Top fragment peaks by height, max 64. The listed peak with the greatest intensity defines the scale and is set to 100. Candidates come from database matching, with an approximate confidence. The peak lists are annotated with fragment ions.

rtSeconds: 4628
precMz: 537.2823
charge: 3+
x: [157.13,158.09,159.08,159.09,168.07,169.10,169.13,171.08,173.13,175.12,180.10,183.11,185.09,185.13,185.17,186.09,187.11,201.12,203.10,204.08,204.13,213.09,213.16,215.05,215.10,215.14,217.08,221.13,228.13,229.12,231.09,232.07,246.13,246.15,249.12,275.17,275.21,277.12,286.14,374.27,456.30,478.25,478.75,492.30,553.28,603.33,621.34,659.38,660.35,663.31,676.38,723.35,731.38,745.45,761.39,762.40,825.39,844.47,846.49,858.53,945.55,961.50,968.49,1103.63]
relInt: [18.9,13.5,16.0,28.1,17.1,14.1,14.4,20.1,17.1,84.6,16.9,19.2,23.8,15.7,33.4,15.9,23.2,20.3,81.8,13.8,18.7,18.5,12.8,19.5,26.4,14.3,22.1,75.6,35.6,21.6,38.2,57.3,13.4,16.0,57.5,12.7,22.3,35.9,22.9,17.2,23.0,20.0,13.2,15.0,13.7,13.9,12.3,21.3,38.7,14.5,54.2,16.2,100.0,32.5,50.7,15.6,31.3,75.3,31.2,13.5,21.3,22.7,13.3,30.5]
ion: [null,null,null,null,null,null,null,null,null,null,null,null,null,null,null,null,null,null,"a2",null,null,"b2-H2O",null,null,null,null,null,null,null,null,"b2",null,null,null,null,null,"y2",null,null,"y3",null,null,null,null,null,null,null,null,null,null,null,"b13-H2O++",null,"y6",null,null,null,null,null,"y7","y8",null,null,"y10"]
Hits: {"TEFESASLEEIVKK": 0.85}
Formula: C71H116N16O26
Matched intensity: 17%
Cleavages seen: 7 of 13
Protein: Superoxide dismutase (sodB, Q1LR01)
Species: Cupriavidus metallidurans
Precursor neutral mass: 1608.825 Da
Cleavage: one end was not made by the enzyme
Order not shown by the fragments: T1-E2, F3-E4, S5-A6, E9-I11

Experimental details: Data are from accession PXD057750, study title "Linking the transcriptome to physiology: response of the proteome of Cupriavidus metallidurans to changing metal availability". The biological source of the sample is Cupriavidus metallidurans CH34. Experimental condition: medium: Tris-buffered mineral salt medium with sodium gluconate. Proteins were proteolysed with trypsin. Instrument and fragmentation method: Orbitrap Exploris 480, HCD.